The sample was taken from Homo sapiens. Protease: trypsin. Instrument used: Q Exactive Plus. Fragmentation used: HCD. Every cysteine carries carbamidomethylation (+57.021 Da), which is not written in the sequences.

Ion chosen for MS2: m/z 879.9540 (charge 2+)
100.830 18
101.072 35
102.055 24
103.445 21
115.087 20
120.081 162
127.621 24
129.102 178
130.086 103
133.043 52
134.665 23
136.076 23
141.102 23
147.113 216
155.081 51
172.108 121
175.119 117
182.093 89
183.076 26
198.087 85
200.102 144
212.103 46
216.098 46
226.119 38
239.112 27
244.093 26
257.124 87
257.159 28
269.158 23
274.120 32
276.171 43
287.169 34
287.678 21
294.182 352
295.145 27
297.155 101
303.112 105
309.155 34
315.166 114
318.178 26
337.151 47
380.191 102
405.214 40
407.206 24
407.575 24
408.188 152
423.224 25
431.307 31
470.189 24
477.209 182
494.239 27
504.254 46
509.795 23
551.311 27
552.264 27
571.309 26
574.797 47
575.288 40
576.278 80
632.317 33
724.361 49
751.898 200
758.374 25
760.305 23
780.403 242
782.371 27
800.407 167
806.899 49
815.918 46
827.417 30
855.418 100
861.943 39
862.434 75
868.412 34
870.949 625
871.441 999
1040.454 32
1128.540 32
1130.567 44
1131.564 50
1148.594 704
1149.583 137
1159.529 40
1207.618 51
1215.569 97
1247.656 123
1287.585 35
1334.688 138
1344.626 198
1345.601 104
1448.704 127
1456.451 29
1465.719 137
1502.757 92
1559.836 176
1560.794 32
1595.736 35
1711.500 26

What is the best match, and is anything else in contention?
QAGPASVPLRTEEEFK
Match probability: 0.99
Runners-up: none

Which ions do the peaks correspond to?
ion	m/z
prec-NH3++	871.441
y9	1148.594
prec-H2O++	870.949
y2	294.182
y14++	780.403
y1	147.113
y13++	751.898
y1-H2O	129.102
imm(F)	120.081
b5-NH3	408.188
b2	200.102
y11	1334.688
b14	1465.719
b14-NH3	1448.704
y10	1247.656
a2	172.108
y1-NH3	130.086
internal AGPA	297.155
y13	1502.757
b2-H2O	182.093
b3	257.124
internal GP	155.081
y9-NH3	1131.564
b15++	806.899
b14-H2O++	724.361
b4-NH3	337.151
y9++	574.797
y15++	815.918
y9-H2O	1130.567
y2-H2O	276.171
y3-H2O	405.214
internal AGP	226.119
a1	101.072
b6-H2O	494.239
y4	552.264
b3-H2O	239.112
b2-NH3	183.076
y3	423.224
imm(E)	102.055
b5-H2O	407.206
Likely co-fragmented peptide: AACLESAQEPAGAWGNK (2+), giving b3 303.112, y3 318.178, y4 504.254, y5 575.288, y6 632.317, y8 800.407, y11 1128.540, y12 1215.569